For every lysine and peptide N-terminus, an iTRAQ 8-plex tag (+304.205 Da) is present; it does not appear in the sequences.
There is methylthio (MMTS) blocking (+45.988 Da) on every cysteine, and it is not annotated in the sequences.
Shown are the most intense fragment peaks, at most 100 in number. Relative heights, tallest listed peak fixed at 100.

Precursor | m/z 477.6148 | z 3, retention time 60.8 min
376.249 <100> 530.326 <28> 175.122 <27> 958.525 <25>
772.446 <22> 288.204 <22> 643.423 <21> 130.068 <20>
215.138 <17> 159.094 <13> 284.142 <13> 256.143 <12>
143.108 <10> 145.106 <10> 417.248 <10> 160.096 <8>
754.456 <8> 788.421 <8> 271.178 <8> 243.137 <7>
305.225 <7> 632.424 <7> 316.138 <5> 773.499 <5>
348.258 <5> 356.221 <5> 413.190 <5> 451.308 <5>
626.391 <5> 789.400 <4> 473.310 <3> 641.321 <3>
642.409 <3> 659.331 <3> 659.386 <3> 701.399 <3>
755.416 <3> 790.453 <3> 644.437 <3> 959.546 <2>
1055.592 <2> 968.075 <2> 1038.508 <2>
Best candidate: APWELLELR 0.99
Modified residues: only the fixed ones
Precursor error: -0.7 ppm
Matched intensity: 77%
Backbone bonds with an ion: 8 of 8
Protein: Tyrosine--tRNA ligase, cytoplasmic (YARS1, P54577)
Neutral mass: 1429.823 Da
Order not shown by the fragments: none
Assigned peaks: 175.122 y1, 288.204 y2, 417.248 y3, 530.326 y4, 643.423 y5, 772.446 y6, 958.525 y7, 1055.592 y8, 376.249 b1, 473.310 b2, 659.386 b3, 788.421 b4, 271.178 y2-NH3, 626.391 y5-NH3, 754.456 y6-H2O, 755.416 y6-NH3, 348.258 a1, 215.138 EL-CO internal, 243.137 EL internal, 256.143 PW-CO internal, 284.142 PW internal, 356.221 ELL internal, 159.094 Imm-W

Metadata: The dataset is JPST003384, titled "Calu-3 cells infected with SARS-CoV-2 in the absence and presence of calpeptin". The specimen is from Homo sapiens. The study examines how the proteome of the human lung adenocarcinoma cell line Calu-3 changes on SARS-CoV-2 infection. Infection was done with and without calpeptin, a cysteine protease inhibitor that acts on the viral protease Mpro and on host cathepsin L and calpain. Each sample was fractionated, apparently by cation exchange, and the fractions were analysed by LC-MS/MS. Conditions of this sample: strain: Calu-3; material: cells. enzyme=trypsin. The measurements were made on TripleTOF 5600.